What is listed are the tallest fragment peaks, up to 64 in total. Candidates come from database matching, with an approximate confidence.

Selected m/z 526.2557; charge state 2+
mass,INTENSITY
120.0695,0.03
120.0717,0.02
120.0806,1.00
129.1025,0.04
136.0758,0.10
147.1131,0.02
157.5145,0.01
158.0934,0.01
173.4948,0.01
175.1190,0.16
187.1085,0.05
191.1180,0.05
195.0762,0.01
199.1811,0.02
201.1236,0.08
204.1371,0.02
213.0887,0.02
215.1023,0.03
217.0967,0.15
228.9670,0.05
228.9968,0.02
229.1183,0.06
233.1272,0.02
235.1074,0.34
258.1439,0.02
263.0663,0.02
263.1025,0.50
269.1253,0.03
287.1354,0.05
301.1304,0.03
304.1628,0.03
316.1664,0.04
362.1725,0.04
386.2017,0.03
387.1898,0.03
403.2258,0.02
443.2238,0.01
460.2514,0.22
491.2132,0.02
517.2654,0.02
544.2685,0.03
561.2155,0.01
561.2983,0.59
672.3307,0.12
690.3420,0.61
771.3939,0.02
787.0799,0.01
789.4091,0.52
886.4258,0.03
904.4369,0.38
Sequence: FDVETGVER (0.99)
Mods: none
Chemical formula: C45H70N12O17
Theoretical neutral mass: 1050.4982 Da
Error: -1.3 ppm
Intensity explained: 86%
Backbone bonds with an ion: 8 of 8
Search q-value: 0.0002
Measured neutral mass: 1050.497 Da
Peaks accounted for:
120.08	immonium F
158.09	y1-NH3
175.12	y1
187.11	int(DV-CO)
201.12	int(VE-CO)
215.10	int(DV)
229.12	int(VE)
235.11	a2
258.14	int(TGV)
263.10	b2
287.14	y2-NH3
304.16	y2
362.17	b3
386.20	y3-NH3
387.19	int(VETG)
403.23	y3
443.22	y4-NH3
460.25	y4
491.21	b4
544.27	y5-NH3
561.30	y5
672.33	y6-H2O
690.34	y6
771.39	y7-H2O
789.41	y7
886.43	y8-H2O
904.44	y8

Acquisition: Sample conditions: organism: Metallosphaera javensis; material: whole cells; treatment: none (host monoculture). Digest: trypsin. Note that the data were acquired on Orbitrap Exploris 480 with HCD fragmentation.